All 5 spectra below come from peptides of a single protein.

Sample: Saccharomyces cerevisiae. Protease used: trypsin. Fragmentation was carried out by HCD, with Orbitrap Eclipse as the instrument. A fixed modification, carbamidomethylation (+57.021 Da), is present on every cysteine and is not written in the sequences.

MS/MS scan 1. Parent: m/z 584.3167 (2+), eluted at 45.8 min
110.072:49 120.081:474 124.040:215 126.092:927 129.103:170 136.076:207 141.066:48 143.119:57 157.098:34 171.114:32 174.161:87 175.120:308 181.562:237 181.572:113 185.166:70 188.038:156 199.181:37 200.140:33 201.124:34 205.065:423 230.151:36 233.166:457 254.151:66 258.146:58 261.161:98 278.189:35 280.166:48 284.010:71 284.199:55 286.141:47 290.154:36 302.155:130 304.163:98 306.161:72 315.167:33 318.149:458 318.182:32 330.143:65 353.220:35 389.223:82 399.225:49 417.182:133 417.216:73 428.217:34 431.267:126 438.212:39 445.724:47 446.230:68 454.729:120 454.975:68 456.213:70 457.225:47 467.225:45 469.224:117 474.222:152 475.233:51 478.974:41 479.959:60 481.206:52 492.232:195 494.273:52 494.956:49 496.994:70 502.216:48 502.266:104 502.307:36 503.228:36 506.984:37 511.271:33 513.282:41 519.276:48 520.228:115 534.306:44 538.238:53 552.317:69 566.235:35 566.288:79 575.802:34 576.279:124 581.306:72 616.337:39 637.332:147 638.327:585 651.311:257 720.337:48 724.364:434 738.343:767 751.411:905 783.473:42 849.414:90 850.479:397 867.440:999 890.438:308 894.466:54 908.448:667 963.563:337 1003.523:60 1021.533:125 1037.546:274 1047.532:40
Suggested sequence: GM(ox)LVLGSGVYR (very strong, 99%)
Marked peaks: 136.076 is imm. Y | 141.066 is b2-CH4SO | 175.120 is y1 | 205.065 is b2 | 254.151 is b3-CH4SO | 258.146 is int. LGS | 290.154 is a3 | 315.167 is int. LGSG | 318.149 is b3 | 353.220 is b4-CH4SO | 389.223 is a4 | 417.216 is b4 | 494.273 is y4 | 552.317 is p-CH4SO^2+ | 575.802 is p-NH3^2+ | 581.306 is y5 | 638.327 is y6 | 751.411 is y7 | 850.479 is y8 | 963.563 is y9

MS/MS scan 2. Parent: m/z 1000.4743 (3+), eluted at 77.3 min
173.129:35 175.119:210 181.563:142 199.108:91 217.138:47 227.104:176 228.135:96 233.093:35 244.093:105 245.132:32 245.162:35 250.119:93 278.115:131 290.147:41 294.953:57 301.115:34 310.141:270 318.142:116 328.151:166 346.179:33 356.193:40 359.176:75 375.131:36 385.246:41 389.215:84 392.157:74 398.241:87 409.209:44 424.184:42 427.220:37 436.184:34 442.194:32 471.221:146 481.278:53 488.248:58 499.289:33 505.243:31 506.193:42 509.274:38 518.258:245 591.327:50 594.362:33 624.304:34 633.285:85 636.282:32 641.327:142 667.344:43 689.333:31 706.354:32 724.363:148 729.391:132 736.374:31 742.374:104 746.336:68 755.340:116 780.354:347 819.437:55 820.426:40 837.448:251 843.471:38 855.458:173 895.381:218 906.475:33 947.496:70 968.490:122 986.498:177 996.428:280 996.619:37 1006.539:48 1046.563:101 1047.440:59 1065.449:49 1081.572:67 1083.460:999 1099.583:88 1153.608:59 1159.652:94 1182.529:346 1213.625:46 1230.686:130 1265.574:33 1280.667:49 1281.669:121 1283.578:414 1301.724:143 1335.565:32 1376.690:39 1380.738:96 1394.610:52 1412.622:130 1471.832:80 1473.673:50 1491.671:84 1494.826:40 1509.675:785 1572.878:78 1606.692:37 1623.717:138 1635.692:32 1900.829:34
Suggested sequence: DQGK(ac)K(ac)TIMINYNPETVSTDFDEVDR (strong, 90%)
Marked peaks: 175.119 is y1 | 199.108 is int. PE-CO | 217.138 is int. IM-CO | 227.104 is int. PE | 228.135 is int. GK(ac) | 244.093 is b2 | 245.132 is int. IM | 250.119 is int. NY-CO | 278.115 is int. NY | 290.147 is y2 | 301.115 is b3 | 310.141 is int. PET-H2O | 328.151 is int. PET | 346.179 is int. TIM | 356.193 is int. QGK(ac) | 359.176 is int. MIN | 385.246 is int. K(ac)TI | 389.215 is y3 | 392.157 is int. NYN | 398.241 is int. GK(ac)K(ac) | 427.220 is int. PETV | 442.194 is int. NPET | 471.221 is b4 | 499.289 is int. GK(ac)K(ac)T | 505.243 is int. INYN | 518.258 is y4 | 624.304 is b5-NH3 | 633.285 is y5 | 641.327 is b5 | 724.363 is b6-H2O | 742.374 is b6 | 746.336 is y13-H2O^2+ | 755.340 is y13^2+ | 780.354 is y6 | 837.448 is b7-H2O | 855.458 is b7 | 895.381 is y7 | 968.490 is b8-H2O | 986.498 is b8 | 996.428 is y8 | 1065.449 is y9-H2O | 1081.572 is b9-H2O | 1083.460 is y9 | 1099.583 is b9 | 1182.529 is y10 | 1213.625 is b10 | 1265.574 is y11-H2O | 1283.578 is y11 | 1376.690 is b11 | 1394.610 is y12-H2O | 1412.622 is y12 | 1491.671 is y13-H2O | 1509.675 is y13 | 1606.692 is y14-NH3 | 1623.717 is y14 | 1900.829 is y16

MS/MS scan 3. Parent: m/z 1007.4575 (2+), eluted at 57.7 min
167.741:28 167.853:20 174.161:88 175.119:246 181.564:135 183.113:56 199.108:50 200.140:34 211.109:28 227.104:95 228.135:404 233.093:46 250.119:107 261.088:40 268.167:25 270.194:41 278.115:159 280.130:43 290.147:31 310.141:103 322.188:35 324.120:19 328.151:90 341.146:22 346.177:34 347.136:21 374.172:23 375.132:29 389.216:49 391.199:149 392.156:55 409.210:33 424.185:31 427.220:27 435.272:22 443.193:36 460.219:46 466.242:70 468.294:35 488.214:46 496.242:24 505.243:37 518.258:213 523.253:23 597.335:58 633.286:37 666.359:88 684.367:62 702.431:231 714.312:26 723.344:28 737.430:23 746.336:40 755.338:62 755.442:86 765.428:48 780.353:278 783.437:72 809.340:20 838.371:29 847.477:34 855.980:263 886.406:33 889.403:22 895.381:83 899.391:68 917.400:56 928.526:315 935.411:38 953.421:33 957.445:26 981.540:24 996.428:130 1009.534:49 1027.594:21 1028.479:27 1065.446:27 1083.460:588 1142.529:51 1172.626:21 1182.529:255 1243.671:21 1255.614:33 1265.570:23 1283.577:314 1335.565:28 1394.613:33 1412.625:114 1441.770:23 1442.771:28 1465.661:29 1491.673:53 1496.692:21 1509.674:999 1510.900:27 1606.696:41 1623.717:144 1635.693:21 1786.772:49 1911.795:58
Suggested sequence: INYNPETVSTDFDEVDR (very strong, 99%)
Marked peaks: 175.119 is y1 | 199.108 is int. PE-CO | 200.140 is a2 | 211.109 is b2-NH3 | 227.104 is int. PE | 228.135 is b2 | 250.119 is int. NY-CO | 278.115 is int. NY | 290.147 is y2 | 310.141 is int. PET-H2O | 328.151 is int. PET | 341.146 is int. NPE | 374.172 is b3-NH3 | 389.216 is y3 | 391.199 is b3 | 392.156 is int. NYN | 427.220 is int. PETV | 488.214 is b4-NH3 | 505.243 is b4 | 518.258 is y4 | 633.286 is y5 | 714.312 is b6-NH3 | 746.336 is y13-H2O^2+ | 755.338 is y13^2+ | 780.353 is y6 | 895.381 is y7 | 996.428 is y8 | 1065.446 is y9-H2O | 1083.460 is y9 | 1182.529 is y10 | 1265.570 is y11-H2O | 1283.577 is y11 | 1394.613 is y12-H2O | 1412.625 is y12 | 1491.673 is y13-H2O | 1509.674 is y13 | 1606.696 is y14-NH3 | 1623.717 is y14 | 1786.772 is y15

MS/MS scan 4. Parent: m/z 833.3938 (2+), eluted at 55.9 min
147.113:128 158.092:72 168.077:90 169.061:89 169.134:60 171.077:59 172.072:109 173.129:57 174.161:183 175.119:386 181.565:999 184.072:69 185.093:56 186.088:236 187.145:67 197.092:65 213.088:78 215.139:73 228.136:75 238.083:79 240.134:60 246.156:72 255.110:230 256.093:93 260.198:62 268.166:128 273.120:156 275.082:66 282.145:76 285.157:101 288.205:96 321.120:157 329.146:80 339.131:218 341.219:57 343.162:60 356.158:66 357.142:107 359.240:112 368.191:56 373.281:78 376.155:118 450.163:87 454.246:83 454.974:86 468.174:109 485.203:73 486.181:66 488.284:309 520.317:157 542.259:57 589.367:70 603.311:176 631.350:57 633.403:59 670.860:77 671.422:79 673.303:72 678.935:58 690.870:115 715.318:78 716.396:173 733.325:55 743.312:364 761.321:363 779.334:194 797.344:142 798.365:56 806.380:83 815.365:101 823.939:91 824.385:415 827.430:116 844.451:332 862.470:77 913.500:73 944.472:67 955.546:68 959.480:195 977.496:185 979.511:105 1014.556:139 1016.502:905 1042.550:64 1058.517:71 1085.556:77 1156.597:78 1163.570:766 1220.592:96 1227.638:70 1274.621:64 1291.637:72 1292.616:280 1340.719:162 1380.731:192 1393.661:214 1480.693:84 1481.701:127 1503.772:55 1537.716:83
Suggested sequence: QGSTEFGDQLDEALR (very strong, 99%)
Marked peaks: 158.092 is a2 | 168.077 is b2-H2O | 169.061 is b2-NH3 | 175.119 is y1 | 186.088 is b2 | 255.110 is b3-H2O | 256.093 is b3-NH3 | 273.120 is b3 | 288.205 is y2 | 356.158 is b4-H2O | 357.142 is b4-NH3 | 359.240 is y3 | 485.203 is b5-H2O | 486.181 is b5-NH3 | 488.284 is y4 | 603.311 is y5 | 716.396 is y6 | 824.385 is p-H2O^2+ | 827.430 is y7-NH3 | 844.451 is y7 | 959.480 is y8 | 1016.502 is y9 | 1163.570 is y10 | 1292.616 is y11 | 1393.661 is y12 | 1480.693 is y13 | 1481.701 is y13 iso1 | 1537.716 is y14

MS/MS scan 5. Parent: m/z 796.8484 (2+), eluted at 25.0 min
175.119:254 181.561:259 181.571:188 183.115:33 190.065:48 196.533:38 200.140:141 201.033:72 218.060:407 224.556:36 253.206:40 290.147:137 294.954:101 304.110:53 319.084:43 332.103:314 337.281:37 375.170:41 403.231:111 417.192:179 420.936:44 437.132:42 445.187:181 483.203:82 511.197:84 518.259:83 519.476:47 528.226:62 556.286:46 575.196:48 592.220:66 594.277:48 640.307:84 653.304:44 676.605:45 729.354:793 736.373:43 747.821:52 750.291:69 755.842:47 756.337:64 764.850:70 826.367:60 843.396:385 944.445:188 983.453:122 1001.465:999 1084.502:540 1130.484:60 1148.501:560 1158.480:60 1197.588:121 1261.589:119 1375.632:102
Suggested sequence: GCNIM(ox)GTNPNDIDR (very strong, 99%)
Marked peaks: 175.119 is y1 | 190.065 is a2 | 218.060 is b2 | 290.147 is y2 | 304.110 is a3 | 332.103 is b3 | 375.170 is int. NIM(ox) | 403.231 is y3 | 417.192 is a4 | 445.187 is b4 | 518.259 is y4 | 528.226 is b5-CH4SO | 575.196 is b5-NH3 | 592.220 is b5 | 729.354 is y6 | 750.291 is b7 | 764.850 is p-CH4SO^2+ | 826.367 is y7-NH3 | 843.396 is y7 | 944.445 is y8 | 983.453 is y9-H2O | 1001.465 is y9 | 1084.502 is y10-CH4SO | 1130.484 is y10-H2O | 1148.501 is y10 | 1197.588 is y11-CH4SO | 1261.589 is y11 | 1375.632 is y12

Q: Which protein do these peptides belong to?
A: Carbamoyl phosphate synthase arginine-specific large chain (CPA2, P03965).

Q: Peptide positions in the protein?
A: QGSTEFGDQLDEALR (427-441), GMLVLGSGVYR (580-590), DQGKKTIMINYNPETVSTDFDEVDR (610-634), INYNPETVSTDFDEVDR (618-634), GCNIMGTNPNDIDR (677-690).

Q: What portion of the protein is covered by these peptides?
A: The coverage comes to 65 of 1118 residues, or 6%.